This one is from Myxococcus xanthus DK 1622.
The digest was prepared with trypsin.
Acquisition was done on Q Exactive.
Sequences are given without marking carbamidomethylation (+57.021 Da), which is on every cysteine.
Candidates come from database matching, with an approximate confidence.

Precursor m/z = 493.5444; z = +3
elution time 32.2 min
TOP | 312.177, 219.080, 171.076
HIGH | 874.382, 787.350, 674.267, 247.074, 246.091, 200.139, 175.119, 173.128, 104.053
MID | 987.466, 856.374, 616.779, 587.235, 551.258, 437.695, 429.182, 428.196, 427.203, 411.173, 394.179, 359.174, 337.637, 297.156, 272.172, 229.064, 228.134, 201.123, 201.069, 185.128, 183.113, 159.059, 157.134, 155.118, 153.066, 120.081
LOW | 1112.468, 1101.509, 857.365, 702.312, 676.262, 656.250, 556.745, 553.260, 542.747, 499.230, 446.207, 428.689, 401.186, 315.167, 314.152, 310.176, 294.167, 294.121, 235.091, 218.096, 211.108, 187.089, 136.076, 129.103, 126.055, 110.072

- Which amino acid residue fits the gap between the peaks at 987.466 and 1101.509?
  The residue matching the gap of 114.043 is asparagine (N), residue mass 114.043.

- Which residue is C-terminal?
  Arginine, written R.

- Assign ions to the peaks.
  175.119 y1; 312.177 y2; 427.203 y3; 587.235 y4; 294.121 y4++; 674.267 y5; 337.637 y5++; 787.350 y6; 394.179 y6++; 874.382 y7; 437.695 y7++; 987.466 y8; 1101.509 y9; 551.258 y9++; 616.779 y10++; 247.074 b2; 294.167 y2-H2O; 656.250 y5-H2O; 856.374 y7-H2O; 428.689 y7-H2O++; 429.182 y7-NH3++; 542.747 y9-NH3++; 229.064 b2-H2O; 219.080 a2; 173.128 int. LS-CO; 183.113 int. LS-H2O; 200.139 int. NL-CO; 201.123 int. LS; 218.096 int. MN-CO; 228.134 int. NL; 246.091 int. MN; 297.156 int. NLS-H2O; 315.167 int. NLS; 359.174 int. MNL; 446.207 int. MNLS; 104.053 Imm-M; 110.072 Imm-H

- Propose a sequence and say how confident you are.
  1) DMMNLSLSCDHR 99%

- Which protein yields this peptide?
  Dihydrolipoamide acetyltransferase component of pyruvate dehydrogenase complex (MXAN_4217, Q1D4N1), residues 376 to 387.

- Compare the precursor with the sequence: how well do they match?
  The error is +0.1 ppm relative to the theoretical m/z of 493.5443.

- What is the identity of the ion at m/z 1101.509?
  m/z 1101.509 = y9; the last 9 residues (NLSLSCDHR), charge 1+.